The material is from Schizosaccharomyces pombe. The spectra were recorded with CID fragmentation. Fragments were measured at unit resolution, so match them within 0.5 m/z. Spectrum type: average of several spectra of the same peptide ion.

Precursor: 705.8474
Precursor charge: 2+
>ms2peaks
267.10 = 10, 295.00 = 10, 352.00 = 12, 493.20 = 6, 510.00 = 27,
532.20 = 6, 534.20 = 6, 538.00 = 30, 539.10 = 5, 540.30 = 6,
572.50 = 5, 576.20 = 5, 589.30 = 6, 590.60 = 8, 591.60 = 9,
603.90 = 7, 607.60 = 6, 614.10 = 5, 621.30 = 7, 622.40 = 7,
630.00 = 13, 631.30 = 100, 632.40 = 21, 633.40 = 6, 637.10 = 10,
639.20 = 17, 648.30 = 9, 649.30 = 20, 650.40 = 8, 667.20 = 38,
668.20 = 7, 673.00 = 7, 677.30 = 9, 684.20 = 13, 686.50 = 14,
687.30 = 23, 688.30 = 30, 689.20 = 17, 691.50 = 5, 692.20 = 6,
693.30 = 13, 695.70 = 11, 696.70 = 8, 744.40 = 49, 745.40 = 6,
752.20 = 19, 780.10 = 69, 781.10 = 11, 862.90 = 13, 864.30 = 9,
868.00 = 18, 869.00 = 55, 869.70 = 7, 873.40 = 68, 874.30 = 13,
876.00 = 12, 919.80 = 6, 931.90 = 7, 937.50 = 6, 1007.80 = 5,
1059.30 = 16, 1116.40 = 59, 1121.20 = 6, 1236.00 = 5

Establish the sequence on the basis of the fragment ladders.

The neutral mass is 1409.680 Da for the 2+ precursor at m/z 705.8474.

The y-ion series, read from the C-terminus, with a start of 19.018 (water plus a proton):
y? 534.20: +515.18 = a gap, left open
y? 631.30: +97.10 = P
y? 744.40: +113.10 = L/I
y? 873.40: +129.00 = E
y? 1059.30: +185.90 = W
y? 1116.40: +57.10 = G
Step from the last y ion to MH+: 294.29 = a gap that may be F + F, or F + M(+15.99), or M + Y, or M(+15.99) + M(+15.99) (this step gives no order)

b ions in order from the N-terminus, measured from a proton (1.007):
b2 295.00: +293.99 = a gap that may be F + F, or F + M(+15.99), or M + Y, or M(+15.99) + M(+15.99) (this step gives no order)
b3 352.00: +57.00 = G
b4 538.00: +186.00 = W
b5 667.20: +129.20 = E
b6 780.10: +112.90 = L/I

So far the sequence reads [293.99]GWELP[515.18], with masses in place of the unread parts. I and L are not distinguished.

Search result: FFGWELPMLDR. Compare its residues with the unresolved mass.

FF weighs 294.137, for the gap of 293.99.
MLDR weighs 515.253, for the gap of 515.18.
Calculated mass 1409.680 Da; observed 1409.680 Da.

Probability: 99%
Fragment assignments: 267.10 -> a2, 295.00 -> b2, 352.00 -> b3, 510.00 -> a4, 534.20 -> y4, 538.00 -> b4, 539.10 -> b4 iso1, 614.10 -> y5-NH3, 631.30 -> y5, 639.20 -> a5, 667.20 -> b5, 668.20 -> b5 iso1, 744.40 -> y6, 745.40 -> y6 iso1, 752.20 -> a6, 780.10 -> b6, 781.10 -> b6 iso1, 873.40 -> y7, 874.30 -> y7 iso1, 1059.30 -> y8, 1116.40 -> y9